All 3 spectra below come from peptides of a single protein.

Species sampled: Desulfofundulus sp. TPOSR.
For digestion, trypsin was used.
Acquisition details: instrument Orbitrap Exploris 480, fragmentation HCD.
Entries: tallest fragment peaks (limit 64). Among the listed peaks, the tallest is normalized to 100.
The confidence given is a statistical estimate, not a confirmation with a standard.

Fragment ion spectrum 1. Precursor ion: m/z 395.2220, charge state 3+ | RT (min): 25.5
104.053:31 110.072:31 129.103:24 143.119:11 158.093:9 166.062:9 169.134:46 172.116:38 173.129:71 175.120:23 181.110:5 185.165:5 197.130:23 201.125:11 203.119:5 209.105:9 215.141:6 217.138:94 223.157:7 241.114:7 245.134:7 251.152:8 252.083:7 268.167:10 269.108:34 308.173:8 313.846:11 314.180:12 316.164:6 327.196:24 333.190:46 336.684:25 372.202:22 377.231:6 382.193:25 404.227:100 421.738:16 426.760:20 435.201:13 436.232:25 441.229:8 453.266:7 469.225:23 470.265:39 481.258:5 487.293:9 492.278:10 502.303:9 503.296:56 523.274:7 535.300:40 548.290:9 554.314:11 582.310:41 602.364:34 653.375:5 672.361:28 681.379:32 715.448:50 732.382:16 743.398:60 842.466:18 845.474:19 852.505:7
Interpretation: MLPVAHVFNR
Probability: 99%
Fragment ions: {"y1": 175.120, "y3": 436.232, "y4": 535.300, "y5": 672.361, "y5++": 336.684, "y6": 743.398, "y6++": 372.202, "y7": 842.466, "y7++": 421.738, "y8++": 470.265, "y8+++": 313.846, "b2": 245.134, "y1-NH3": 158.093, "a2": 217.138, "internal PVA": 268.167, "internal VAH": 308.173, "Imm-M": 104.053, "Imm-H": 110.072, "y8+++ iso1": 314.180}
Likely co-fragmented peptide: SLMHLVVAGTR (3+), giving b2 201.125, y3 333.190, y4 404.227, b4 469.225, y5 503.296, b5 582.310, y6 602.364, b6 681.379, y7 715.448, y8 852.505

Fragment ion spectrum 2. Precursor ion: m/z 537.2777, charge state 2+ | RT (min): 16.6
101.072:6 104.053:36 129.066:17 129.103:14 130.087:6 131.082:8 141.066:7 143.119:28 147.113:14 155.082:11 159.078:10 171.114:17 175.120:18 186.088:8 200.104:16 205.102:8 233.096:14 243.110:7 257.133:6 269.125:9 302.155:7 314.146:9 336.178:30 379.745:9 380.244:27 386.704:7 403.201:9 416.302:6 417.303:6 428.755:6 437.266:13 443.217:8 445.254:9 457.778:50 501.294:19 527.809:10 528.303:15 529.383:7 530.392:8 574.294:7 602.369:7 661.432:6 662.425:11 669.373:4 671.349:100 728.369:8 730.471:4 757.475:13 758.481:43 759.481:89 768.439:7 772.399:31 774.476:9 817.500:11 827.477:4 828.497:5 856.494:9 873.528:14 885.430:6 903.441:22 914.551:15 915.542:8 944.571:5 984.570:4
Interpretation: GLMTPEQAAR
Probability: 99%
Fragment ions: {"y1": 175.120, "y4": 445.254, "y5": 574.294, "y6": 671.349, "y6++": 336.178, "y7": 772.399, "y7++": 386.704, "y8": 903.441, "b2": 171.114, "b3": 302.155, "b4": 403.201, "y8-H2O": 885.430, "y8-H2O++": 443.217, "a2": 143.119, "Imm-Q": 101.072, "Imm-M": 104.053}

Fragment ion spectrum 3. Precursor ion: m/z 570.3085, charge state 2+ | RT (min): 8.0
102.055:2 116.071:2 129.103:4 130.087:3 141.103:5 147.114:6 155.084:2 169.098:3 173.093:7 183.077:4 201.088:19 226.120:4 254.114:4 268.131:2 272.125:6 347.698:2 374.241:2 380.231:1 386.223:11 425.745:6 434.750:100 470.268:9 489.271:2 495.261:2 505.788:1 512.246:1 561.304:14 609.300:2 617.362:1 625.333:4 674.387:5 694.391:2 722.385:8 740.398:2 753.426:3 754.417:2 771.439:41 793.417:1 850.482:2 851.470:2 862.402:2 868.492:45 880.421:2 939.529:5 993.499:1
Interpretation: EAAPPGKDNIK
Probability: 99%
Fragment ions: {"y1": 147.114, "y3": 374.241, "y4": 489.271, "y5": 617.362, "y6": 674.387, "y7": 771.439, "y7++": 386.223, "y8": 868.492, "y8++": 434.750, "y9": 939.529, "y9++": 470.268, "y10++": 505.788, "b2": 201.088, "b3": 272.125, "b9": 880.421, "b10": 993.499, "y1-H2O": 129.103, "y1-NH3": 130.087, "y7-H2O": 753.426, "y7-NH3": 754.417, "y8-H2O": 850.482, "y8-NH3": 851.470, "y8-H2O++": 425.745, "b2-H2O": 183.077, "b3-H2O": 254.114, "b9-H2O": 862.402, "a1": 102.055, "a2": 173.093, "parent-H2O++": 561.304, "internal AP-CO": 141.103, "internal PG": 155.084, "internal AP": 169.098, "internal PPGK": 380.231, "internal PPGKD": 495.261, "internal PGKDN": 512.246, "internal PPGKDN": 609.300, "internal PGKDNI": 625.333}

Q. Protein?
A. Chemotaxis protein CheA (SAMN02745219_02756, A0A1M6K131, Desulfofundulus thermosubterraneus).

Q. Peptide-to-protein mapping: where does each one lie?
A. EAAPPGKDNIK (316-326), MLPVAHVFNR (395-404), GLMTPEQAAR (507-516).

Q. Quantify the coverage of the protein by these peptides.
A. 31 of the 726 residues, or 4%.